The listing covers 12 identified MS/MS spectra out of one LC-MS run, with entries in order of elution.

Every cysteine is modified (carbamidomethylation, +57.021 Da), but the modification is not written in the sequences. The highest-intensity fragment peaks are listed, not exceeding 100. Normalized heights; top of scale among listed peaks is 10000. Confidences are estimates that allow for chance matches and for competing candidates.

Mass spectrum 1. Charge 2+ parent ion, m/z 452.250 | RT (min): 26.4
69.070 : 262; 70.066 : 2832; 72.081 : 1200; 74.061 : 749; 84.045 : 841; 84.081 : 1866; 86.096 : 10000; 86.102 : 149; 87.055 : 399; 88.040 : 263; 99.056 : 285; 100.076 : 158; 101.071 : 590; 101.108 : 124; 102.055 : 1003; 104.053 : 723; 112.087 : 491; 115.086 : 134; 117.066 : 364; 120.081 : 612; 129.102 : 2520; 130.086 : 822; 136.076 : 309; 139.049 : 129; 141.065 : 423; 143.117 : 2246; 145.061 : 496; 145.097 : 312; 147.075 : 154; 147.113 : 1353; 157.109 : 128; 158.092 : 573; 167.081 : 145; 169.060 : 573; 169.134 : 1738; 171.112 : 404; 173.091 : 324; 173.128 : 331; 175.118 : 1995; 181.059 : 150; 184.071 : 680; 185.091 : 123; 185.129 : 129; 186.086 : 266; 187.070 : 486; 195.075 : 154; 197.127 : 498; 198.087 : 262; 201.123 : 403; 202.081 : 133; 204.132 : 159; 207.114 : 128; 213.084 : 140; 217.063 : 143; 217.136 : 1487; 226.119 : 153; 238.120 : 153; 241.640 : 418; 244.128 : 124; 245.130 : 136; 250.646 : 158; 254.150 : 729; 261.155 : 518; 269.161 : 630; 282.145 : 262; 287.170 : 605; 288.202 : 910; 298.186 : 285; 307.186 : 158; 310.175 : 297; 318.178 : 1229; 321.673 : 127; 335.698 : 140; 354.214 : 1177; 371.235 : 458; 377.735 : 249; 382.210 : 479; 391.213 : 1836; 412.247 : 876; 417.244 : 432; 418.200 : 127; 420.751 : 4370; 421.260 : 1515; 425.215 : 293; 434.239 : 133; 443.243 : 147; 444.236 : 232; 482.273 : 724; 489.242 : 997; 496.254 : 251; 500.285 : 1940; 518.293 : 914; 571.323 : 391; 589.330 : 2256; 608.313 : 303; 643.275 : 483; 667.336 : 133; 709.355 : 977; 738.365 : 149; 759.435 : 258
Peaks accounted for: 147.113 y1+ +K, 204.132 y2+ +G, 261.155 y3+ +G, 318.178 y4+ +G, 417.244 y5+ +V, 518.293 y6+ +T, 589.330 y7+ +A, 759.435 y9+ +GI, 145.061 b2+ +GS, 202.081 b3+ +G, 129.102 y1-H2O+, 130.086 y1-NH3+, 244.128 y3-NH3+, 500.285 y6-H2O+, 250.646 y6-H2O++, 571.323 y7-H2O+, 184.071 b3-H2O+, 117.066 a2+, 443.243 parent-H2O++, 72.081 immonium V, 74.061 immonium T, 84.081 immonium K-NH3, 86.096 immonium L/I, 101.108 immonium K
Proposed peptide: GSGIATVGGGK [0.90]

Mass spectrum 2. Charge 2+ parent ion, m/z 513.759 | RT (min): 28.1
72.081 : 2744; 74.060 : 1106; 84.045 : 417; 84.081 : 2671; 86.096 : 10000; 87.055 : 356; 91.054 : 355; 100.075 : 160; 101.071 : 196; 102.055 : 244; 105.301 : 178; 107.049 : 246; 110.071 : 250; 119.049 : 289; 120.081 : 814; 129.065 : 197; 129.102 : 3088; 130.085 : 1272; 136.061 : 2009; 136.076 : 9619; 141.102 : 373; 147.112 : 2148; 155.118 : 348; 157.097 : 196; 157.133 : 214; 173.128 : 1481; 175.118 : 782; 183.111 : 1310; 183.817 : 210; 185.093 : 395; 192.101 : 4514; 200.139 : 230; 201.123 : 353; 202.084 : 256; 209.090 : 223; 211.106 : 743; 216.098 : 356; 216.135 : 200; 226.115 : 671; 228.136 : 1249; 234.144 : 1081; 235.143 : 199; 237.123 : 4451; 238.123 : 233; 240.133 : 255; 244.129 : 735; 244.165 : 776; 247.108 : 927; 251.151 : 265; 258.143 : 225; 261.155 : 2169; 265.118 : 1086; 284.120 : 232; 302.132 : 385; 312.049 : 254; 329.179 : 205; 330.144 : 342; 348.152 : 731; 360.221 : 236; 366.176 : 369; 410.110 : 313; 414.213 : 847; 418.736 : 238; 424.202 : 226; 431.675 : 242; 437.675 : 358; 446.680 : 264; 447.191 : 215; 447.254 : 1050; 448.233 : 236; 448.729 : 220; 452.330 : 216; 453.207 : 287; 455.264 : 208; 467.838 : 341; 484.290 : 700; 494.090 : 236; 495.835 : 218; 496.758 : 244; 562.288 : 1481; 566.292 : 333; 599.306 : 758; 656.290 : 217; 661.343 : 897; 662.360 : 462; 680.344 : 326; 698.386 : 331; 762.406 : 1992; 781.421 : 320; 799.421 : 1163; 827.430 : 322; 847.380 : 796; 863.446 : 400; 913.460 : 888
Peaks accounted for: 147.112 y1+ +K, 261.155 y2+ +N, 360.221 y3+ +V, 447.254 y4+ +S, 562.288 y5+ +D, 661.343 y6+ +V, 762.406 y7+ +T, 863.446 y8+ +T, 265.118 b2+ +YT, 129.102 y1-H2O+, 130.085 y1-NH3+, 244.129 y2-NH3+, 247.108 b2-H2O+, 348.152 b3-H2O+, 237.123 a2+, 302.132 int VDS, 72.081 immonium V, 74.060 immonium T, 84.081 immonium K-NH3, 87.055 immonium N, 136.076 immonium Y
Proposed peptide: YTTVDSVNK [0.99]

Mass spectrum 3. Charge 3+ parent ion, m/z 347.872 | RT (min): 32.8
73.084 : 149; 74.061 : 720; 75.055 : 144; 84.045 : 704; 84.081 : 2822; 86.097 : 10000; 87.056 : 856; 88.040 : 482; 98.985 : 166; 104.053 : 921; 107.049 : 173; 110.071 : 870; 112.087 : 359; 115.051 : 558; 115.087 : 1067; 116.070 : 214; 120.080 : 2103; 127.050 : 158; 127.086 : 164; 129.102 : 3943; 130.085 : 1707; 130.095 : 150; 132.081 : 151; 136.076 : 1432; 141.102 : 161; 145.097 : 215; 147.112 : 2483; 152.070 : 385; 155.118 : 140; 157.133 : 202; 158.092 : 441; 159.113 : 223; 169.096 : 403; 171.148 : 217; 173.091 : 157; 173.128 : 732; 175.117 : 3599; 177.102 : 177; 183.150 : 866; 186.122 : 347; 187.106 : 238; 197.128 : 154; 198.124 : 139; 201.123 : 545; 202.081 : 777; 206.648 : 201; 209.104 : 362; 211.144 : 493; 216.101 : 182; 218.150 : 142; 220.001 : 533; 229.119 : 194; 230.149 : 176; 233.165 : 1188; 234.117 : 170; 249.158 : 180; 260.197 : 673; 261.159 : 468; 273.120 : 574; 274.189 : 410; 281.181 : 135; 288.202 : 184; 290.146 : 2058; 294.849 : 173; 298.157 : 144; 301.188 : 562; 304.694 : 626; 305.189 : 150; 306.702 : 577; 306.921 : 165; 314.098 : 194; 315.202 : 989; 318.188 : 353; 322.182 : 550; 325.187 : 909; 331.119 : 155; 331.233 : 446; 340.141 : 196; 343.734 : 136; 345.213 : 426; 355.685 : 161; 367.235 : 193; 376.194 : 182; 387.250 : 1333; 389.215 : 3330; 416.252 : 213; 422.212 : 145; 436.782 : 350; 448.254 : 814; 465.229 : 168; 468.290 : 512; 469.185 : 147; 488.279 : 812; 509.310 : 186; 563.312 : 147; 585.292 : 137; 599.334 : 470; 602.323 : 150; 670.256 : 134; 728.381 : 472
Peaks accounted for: 175.117 y1+ +R, 290.146 y2+ +D, 389.215 y3+ +V, 488.279 y4+ +V, 602.323 y5+ +N, 230.149 b2+ +TK, 158.092 y1-NH3+, 273.120 y2-NH3+, 585.292 y5-NH3+, 74.061 a1+, 325.187 int PLN, 84.081 immonium K-NH3, 86.097 immonium L/I, 87.056 immonium N, 88.040 immonium D, 112.087 immonium R-NH3
Proposed peptide: TKPLNVVDR [0.99]

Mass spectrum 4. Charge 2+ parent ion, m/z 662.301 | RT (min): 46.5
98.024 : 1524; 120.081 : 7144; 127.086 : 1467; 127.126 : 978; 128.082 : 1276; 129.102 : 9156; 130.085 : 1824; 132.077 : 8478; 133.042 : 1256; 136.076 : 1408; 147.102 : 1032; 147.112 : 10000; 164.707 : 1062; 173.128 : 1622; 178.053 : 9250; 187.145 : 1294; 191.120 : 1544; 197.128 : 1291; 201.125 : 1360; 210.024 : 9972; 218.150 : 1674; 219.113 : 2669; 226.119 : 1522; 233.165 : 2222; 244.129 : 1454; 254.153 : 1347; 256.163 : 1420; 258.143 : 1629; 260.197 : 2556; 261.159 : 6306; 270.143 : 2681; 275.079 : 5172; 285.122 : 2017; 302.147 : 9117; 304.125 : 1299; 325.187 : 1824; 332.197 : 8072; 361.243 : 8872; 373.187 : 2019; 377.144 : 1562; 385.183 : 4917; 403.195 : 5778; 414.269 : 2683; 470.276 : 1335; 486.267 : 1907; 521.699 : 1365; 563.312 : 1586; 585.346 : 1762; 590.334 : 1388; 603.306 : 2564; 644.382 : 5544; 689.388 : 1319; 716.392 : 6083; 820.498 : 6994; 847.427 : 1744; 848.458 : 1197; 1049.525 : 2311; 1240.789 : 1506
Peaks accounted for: 147.112 y1+ +K, 603.306 y5+, 716.392 y6+ +L, 847.427 y7+ +M, 1049.525 y9+ +TT, 275.079 b2+ +NC, 129.102 y1-H2O+, 130.085 y1-NH3+, 258.143 y2-H2O+, 133.042 immonium C(cam)
Proposed peptide: NCTTMLNNVEK [0.99]

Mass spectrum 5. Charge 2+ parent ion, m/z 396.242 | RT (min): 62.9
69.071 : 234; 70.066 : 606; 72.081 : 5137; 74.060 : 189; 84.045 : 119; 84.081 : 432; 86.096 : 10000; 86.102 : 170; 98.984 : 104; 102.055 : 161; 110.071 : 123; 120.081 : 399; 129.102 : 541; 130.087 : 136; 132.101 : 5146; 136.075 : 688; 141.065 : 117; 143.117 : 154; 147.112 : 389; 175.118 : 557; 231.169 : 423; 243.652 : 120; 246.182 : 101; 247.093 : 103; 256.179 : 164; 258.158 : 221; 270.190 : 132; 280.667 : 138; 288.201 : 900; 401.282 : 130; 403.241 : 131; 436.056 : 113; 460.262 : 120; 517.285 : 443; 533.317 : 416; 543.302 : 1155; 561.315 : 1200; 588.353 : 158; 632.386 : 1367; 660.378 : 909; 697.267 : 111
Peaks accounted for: 132.101 y1+ +I, 231.169 y2+ +V, 256.179 b2+ +RV, 403.241 b3+ +F, 460.262 b4+ +G, 561.315 b5+ +T, 660.378 b6+ +V, 543.302 b5-H2O+, 533.317 a5+, 632.386 a6+, 72.081 immonium V, 74.060 immonium T, 86.096 immonium L/I, 120.081 immonium F
Proposed peptide: RVFGTVI [0.95]

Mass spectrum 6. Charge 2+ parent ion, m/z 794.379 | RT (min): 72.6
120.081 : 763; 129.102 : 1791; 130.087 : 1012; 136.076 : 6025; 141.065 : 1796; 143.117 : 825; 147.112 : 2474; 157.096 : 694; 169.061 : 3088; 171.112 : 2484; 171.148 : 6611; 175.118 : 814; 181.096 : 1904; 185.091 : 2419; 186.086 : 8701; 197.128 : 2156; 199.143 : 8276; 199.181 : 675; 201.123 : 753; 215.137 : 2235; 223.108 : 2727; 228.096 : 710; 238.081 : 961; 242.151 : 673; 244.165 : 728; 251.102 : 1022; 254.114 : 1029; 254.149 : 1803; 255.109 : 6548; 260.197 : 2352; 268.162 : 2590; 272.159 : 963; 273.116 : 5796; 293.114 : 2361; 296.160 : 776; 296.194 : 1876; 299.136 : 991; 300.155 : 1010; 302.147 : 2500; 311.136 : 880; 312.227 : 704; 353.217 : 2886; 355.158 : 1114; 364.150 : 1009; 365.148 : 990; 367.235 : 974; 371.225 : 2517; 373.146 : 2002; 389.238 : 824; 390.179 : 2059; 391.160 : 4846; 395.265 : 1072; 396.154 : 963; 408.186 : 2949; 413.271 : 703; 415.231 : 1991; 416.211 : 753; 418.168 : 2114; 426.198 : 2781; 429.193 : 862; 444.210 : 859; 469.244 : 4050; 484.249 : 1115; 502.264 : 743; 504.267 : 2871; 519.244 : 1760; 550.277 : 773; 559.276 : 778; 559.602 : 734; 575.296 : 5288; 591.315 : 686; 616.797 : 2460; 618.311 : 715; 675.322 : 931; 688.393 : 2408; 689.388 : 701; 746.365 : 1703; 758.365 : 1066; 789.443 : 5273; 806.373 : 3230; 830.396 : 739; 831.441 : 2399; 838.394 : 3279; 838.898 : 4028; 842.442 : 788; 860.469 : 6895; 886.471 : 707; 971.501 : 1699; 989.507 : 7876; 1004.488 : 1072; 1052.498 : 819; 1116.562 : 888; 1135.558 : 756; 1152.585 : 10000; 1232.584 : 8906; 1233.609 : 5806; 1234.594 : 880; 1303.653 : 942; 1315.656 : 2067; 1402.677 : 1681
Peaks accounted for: 147.112 y1+ +K, 260.197 y2+ +L, 389.238 y3+ +E, 504.267 y4+ +D, 575.296 y5+ +A, 688.393 y6+ +L, 789.443 y7+ +T, 860.469 y8+ +A, 989.507 y9+ +E, 1152.585 y10+ +Y, 1315.656 y11+ +Y, 1402.677 y12+ +S, 186.086 b2+ +AN, 273.116 b3+ +S, 129.102 y1-H2O+, 130.087 y1-NH3+, 371.225 y3-H2O+, 971.501 y9-H2O+, 1135.558 y10-NH3+, 169.061 b2-NH3+, 255.109 b3-H2O+, 418.168 b4-H2O+, 300.155 int LAD, 364.150 int YEA, 365.148 int NSY, 136.076 immonium Y
Proposed peptide: ANSYYEATLADELK [0.99]

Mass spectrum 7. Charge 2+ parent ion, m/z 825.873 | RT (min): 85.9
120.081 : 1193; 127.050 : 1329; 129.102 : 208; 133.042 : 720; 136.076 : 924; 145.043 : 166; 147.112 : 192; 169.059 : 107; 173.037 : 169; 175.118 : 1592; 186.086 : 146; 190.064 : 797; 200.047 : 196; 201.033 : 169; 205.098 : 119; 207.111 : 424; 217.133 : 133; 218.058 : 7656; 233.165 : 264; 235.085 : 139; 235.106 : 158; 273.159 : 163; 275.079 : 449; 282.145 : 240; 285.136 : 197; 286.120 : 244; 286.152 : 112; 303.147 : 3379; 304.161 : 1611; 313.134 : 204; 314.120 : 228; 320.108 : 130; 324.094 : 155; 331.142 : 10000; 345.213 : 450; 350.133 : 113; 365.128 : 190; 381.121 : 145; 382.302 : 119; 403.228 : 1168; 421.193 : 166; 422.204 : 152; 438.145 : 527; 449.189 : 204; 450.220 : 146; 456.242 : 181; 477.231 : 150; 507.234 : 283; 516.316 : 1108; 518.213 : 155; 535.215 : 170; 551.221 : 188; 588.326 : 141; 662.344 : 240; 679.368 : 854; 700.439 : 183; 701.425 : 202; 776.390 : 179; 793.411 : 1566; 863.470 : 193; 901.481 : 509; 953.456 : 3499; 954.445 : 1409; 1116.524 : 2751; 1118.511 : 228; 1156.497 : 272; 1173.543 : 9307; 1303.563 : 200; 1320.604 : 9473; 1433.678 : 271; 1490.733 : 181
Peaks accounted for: 175.118 y1+ +R, 304.161 y2+ +E, 403.228 y3+ +V, 516.316 y4+ +L, 679.368 y5+ +Y, 793.411 y6+ +N, 953.456 y7+ +C, 477.231 y7++, 1116.524 y8+ +Y, 1173.543 y9+ +G, 1320.604 y10+ +F, 1433.678 y11+ +I, 1490.733 y12+ +G, 218.058 b2+ +CG, 331.142 b3+ +I, 286.152 y2-H2O+, 662.344 y5-NH3+, 776.390 y6-NH3+, 1156.497 y9-NH3+, 1303.563 y10-NH3+, 200.047 b2-H2O+, 313.134 b3-H2O+, 133.042 a1+, 190.064 a2+, 303.147 a3+, 205.098 int FG, 275.079 int CN, 381.121 int GYC, 438.145 int YCN, 120.081 immonium F, 136.076 immonium Y
Proposed peptide: CGIFGYCNYLVER [0.99]

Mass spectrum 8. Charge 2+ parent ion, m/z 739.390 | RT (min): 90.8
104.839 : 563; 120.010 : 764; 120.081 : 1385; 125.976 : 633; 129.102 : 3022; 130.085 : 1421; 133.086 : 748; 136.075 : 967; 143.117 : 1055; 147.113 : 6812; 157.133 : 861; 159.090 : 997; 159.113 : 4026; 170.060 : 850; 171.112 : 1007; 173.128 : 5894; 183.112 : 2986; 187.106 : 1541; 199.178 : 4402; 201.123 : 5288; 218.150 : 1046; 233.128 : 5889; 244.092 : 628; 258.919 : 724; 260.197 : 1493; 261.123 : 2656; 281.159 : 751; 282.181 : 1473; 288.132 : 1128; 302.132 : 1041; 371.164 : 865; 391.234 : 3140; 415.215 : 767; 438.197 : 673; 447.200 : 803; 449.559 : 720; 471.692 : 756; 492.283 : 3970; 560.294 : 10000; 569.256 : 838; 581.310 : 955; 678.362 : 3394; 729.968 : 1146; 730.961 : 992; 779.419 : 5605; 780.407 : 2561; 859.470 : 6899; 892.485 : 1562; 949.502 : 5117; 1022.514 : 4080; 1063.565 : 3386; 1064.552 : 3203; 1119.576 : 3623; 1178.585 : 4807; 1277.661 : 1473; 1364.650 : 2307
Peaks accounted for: 147.113 y1+ +K, 260.197 y2+ +L, 391.234 y3+ +M, 492.283 y4+ +T, 678.362 y5+ +W, 779.419 y6+ +T, 892.485 y7+ +L, 949.502 y8+ +G, 1063.565 y9+ +N, 1178.585 y10+ +D, 1277.661 y11+ +V, 201.123 b2+ +IS, 415.215 b4+ +VD, 129.102 y1-H2O+, 130.085 y1-NH3+, 183.112 b2-H2O+, 282.181 b3-H2O+, 569.256 b6-NH3+, 173.128 a2+, 143.117 int GL-CO, 159.113 int SV-CO, 171.112 int GL, 187.106 int SV, 288.132 int TW, 302.132 int SVD, 159.090 immonium W
Proposed peptide: ISVDNGLTWTMLK [0.99]

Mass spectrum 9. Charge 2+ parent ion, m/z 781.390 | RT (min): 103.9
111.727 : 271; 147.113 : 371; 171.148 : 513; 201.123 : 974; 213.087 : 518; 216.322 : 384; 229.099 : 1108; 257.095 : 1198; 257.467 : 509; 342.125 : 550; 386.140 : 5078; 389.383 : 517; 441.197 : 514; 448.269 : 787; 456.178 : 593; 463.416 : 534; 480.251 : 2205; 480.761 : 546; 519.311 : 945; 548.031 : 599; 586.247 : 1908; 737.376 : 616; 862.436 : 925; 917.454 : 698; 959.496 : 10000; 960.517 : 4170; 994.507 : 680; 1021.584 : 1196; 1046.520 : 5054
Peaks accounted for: 147.113 y1+ +K, 448.269 y4+ +SLT, 519.311 y5+ +A, 862.436 y8+ +DEV, 959.496 y9+ +P, 480.251 y9++, 1046.520 y10+ +S, 201.123 int LS, 213.087 int PD, 342.125 int PDE, 441.197 int PDEV
Proposed peptide: CLELSPDEVASLTK [0.90]

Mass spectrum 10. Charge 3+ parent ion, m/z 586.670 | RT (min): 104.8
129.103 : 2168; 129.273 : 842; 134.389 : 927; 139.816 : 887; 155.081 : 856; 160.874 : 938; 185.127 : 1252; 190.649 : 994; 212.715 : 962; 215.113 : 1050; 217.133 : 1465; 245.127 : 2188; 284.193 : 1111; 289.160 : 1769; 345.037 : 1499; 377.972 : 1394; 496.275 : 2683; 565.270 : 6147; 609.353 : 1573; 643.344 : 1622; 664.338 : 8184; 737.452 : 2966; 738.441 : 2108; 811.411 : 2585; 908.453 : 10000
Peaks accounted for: 289.160 y2+ +NR, 565.270 y4+ +FE, 664.338 y5+ +V, 811.411 y6+ +F, 908.453 y7+ +P, 737.452 b7+, 155.081 int PG, 217.133 int PF-CO, 245.127 int PF, 496.275 int PGLVE, 609.353 int PGLVEL
Proposed peptide: KIPGLVELPFVFENR [0.90]

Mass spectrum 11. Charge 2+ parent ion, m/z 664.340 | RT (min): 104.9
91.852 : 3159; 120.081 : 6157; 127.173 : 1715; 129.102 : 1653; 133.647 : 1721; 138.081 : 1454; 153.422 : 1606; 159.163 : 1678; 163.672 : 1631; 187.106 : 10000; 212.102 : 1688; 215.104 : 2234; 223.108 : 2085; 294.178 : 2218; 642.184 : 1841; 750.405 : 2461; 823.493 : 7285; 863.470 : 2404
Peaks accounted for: 294.178 y2+ +FK, 750.405 y6+, 863.470 y7+ +L, 215.104 b2+ +DV, 129.102 y1-H2O+, 187.106 a2+, 120.081 immonium F
Proposed peptide: DVSYLVEEVFK [0.90]

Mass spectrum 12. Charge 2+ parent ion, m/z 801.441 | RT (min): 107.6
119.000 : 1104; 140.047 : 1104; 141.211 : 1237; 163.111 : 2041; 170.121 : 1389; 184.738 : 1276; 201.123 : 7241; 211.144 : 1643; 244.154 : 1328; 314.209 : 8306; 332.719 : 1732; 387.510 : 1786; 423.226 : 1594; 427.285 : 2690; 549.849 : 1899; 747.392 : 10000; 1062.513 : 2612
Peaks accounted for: 747.392 y6+, 1062.513 y9+ +AED, 201.123 b2+ +SL, 314.209 b3+ +L, 427.285 b4+ +I
Proposed peptide: SLLILAEDPFLENK [0.90]

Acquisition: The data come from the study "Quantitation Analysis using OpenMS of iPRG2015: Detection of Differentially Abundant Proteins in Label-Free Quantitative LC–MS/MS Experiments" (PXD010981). The sample was sourced from Saccharomyces cerevisiae. Protease for the digest: trypsin. Data were collected with HCD fragmentation on Q Exactive.